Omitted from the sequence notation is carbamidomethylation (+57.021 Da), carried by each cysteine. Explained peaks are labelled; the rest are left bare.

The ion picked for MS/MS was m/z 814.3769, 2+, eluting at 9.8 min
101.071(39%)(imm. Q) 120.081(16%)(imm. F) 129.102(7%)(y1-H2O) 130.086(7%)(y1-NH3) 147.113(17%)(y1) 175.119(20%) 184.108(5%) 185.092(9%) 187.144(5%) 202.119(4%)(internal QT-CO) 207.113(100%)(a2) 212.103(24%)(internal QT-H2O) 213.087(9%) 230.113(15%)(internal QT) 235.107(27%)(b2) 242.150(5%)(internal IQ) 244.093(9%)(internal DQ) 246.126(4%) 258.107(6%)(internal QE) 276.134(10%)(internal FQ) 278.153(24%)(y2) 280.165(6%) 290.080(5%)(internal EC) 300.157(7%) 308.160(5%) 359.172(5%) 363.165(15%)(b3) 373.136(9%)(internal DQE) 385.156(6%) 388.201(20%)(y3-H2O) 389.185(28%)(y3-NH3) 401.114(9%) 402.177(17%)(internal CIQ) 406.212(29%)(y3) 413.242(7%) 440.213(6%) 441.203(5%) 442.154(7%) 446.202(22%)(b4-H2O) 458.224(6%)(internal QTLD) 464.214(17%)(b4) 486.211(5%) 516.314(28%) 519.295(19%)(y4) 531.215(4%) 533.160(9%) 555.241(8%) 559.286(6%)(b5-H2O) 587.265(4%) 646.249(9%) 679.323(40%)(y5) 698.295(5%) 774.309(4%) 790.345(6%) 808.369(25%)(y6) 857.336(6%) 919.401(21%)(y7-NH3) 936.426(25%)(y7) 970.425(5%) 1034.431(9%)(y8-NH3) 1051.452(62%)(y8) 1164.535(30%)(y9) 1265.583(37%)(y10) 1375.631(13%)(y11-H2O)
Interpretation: SFQTLDQECIQMK, firm, 99%
Formula: C68H110N18O24S2
Calculated mass: 1626.7382 Da
Cleavages seen: 11 of 12
Residues whose order the peaks leave open: S1-F2

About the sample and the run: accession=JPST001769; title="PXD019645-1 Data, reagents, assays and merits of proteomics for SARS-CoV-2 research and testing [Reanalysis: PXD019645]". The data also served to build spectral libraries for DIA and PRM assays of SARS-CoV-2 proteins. Peptides were generated by digestion with trypsin. Mass spectrometer used: Orbitrap Fusion Lumos.